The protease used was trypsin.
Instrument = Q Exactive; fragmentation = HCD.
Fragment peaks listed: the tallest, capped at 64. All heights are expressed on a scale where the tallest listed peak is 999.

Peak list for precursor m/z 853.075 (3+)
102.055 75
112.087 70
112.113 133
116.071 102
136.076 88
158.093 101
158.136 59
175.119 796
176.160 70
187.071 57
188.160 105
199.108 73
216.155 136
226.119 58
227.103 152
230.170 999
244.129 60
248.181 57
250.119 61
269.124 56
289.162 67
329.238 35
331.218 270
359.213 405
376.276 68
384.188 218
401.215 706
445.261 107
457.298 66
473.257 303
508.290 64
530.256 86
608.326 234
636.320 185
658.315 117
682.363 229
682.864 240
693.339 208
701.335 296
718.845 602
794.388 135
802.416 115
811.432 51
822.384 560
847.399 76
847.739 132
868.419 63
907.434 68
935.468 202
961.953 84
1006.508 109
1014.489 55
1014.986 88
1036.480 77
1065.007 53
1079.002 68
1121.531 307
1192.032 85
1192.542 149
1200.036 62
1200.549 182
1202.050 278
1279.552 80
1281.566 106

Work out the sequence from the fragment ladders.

For the precursor at m/z 853.075 in charge state 3+, the neutral mass is 2556.203 Da.

The y-ion series, read from the C-terminus, with a start of 19.018 (water plus a proton):
y1 175.119: +156.101 = R
y3 401.215: +226.096 = a gap, perhaps E + P
y4 530.256: +129.041 = E
y5 658.315: +128.059 = Q
MH+ minus the last y ion: 1898.90 = residues not identified by this step

Take a proton (1.007) as the start and read the b series from the N-terminus:
b1 359.213: +358.206 = E with the terminal +229.16
b2 473.257: +114.044 = N
b3 636.320: +163.063 = Y
b4 693.339: +57.019 = G
b5 822.384: +129.045 = E
b6 935.468: +113.084 = L/I
b7 1006.508: +71.040 = A
b8 1121.531: +115.023 = D
b9 1281.566: +160.035 = C(+57.02)

The complement of y 658.315 lies 618.34 from b 1281.566: residues not identified by this step

The steps fix [TMT6plex]-ENYGELADC[Carbamidomethyl]{618.34}QE{226.096}R, where a mass stands for residues that they leave open. Each L may be isoleucine.

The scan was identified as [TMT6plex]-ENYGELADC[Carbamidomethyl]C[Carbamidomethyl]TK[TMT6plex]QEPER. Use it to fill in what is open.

618.34: C[Carbamidomethyl]TK[TMT6plex], 618.336 by calculation
226.096: PE, 226.095 by calculation
The whole peptide comes to 2556.199 Da, against 2556.203 measured.

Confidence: secure, 99%
Marked peaks: 230.17 (intact tag), 175.12 (y1), 401.22 (y3), 718.85 (y9++), 822.38 (b5), 359.21 (b1), 1121.53 (b8), 473.26 (b2), 331.22 (a1), 608.33 (a3), 384.19 (y3-NH3), 693.34 (b4), 935.47 (b6), 636.32 (b3), 227.10 (int. EP), 794.39 (a5), 847.74 (precursor-NH3+++ iso1), 658.32 (y5), 1006.51 (b7), 445.26 (a2), 1281.57 (b9), 158.09 (y1-NH3), 1014.99 (b13++ iso1), 136.08 (immonium Y), 530.26 (y4), 847.40 (precursor-NH3+++), 102.06 (immonium E), 199.11 (int. EP-CO), 112.09 (immonium R-NH3), 1079.00 (b14++), 508.29 (y6++), 868.42 (y12++), 187.07 (int. GE), 1014.49 (b13++)